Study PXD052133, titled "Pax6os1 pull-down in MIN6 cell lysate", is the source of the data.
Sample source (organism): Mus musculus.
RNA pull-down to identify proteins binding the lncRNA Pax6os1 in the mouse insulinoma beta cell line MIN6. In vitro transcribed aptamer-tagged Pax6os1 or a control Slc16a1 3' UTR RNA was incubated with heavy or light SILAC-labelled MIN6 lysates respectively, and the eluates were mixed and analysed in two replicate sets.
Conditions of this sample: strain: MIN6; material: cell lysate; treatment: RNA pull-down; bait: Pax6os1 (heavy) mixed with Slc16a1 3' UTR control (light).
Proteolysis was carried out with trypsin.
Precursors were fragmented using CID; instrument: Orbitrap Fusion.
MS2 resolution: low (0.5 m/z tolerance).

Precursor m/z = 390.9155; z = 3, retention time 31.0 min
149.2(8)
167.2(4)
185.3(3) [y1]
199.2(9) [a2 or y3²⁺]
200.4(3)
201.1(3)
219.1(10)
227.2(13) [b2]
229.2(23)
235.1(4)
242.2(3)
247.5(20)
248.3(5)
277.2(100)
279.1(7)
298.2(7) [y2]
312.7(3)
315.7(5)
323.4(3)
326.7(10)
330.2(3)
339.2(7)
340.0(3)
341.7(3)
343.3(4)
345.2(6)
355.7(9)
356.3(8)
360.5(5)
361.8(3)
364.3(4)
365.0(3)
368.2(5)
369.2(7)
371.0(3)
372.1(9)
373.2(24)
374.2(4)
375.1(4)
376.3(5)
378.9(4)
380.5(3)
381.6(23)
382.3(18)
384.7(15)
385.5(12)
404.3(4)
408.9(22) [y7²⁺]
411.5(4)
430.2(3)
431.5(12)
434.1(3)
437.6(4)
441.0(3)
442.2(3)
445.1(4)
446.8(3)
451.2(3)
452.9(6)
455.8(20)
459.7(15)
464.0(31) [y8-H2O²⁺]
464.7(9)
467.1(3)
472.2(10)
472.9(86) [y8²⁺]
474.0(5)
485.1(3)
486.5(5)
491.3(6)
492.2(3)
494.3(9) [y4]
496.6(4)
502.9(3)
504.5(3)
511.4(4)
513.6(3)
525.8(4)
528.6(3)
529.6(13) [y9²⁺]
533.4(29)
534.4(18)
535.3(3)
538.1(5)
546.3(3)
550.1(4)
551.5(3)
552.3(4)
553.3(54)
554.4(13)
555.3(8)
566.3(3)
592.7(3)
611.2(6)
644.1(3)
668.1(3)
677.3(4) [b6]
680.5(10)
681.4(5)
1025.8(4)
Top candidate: LLQGK[+8.0142]EPVIR[+10.0083] (98%)
Elemental formula: C40[13C]12H93N9[15N]6O14 | Calculated mass: 1169.7251 Da | Error: -0.4 ppm | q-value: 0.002 | Protein match: Lipase maturation factor 2 (Lmf2, Q8C3X8) | Residues: 528-537 | Protein's organism: Mus musculus